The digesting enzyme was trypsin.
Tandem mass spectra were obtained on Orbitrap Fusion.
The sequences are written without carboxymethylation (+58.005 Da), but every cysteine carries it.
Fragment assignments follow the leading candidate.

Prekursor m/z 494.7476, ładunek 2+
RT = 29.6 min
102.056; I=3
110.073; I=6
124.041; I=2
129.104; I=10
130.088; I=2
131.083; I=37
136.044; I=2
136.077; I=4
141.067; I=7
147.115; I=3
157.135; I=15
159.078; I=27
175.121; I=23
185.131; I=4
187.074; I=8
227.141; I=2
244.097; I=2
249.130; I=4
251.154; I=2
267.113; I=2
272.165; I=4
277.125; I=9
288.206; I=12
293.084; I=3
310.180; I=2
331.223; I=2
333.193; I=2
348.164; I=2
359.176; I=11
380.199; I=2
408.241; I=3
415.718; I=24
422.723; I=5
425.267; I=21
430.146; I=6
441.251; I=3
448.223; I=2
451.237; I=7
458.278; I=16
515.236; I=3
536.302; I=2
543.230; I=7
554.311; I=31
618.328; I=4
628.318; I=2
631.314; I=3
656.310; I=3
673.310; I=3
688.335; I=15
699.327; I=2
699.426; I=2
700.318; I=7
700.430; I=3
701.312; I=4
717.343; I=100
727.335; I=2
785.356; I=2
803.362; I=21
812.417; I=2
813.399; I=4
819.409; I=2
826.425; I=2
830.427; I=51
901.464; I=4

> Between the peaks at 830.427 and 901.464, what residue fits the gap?
The observed gap, 71.037, agrees with the residue mass of alanine (A), 71.037.

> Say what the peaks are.
y1 +R (175.12), y2 +L (288.21), y3 +H (425.27), y4 +E (554.31), y5 +M[Dioxidation] (717.34), y5++ (359.18), y6 +I (830.43), y6++ (415.72), y7 +A (901.46), y7++ (451.24), b2 +SA (159.08), b3 +I (272.17), y3-NH3 (408.24), y4-H2O (536.30), y5-H2O (699.33), y5-NH3 (700.32), y6-H2O (812.42), y6-NH3 (813.40), b2-H2O (141.07), a2 (131.08), int AI-CO (157.14), int AI (185.13), int IM[Dioxidation]-CO (249.13), int HL (251.15), int EH (267.11), int IM[Dioxidation] (277.13), int M[Dioxidation]E (293.08), int AIM[Dioxidation] (348.16), int EHL (380.20), int M[Dioxidation]EH (430.15), int IM[Dioxidation]EH (543.23), E immonium (102.06), H immonium (110.07)

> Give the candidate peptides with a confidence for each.
SAIM[Dioxidation]EHLR
Estimated probability: 0.90

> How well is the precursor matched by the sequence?
We calculate m/z 494.7477, so the error is -0.1 ppm.

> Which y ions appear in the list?
y1, y2, y3, y4, y5, y6 and y7.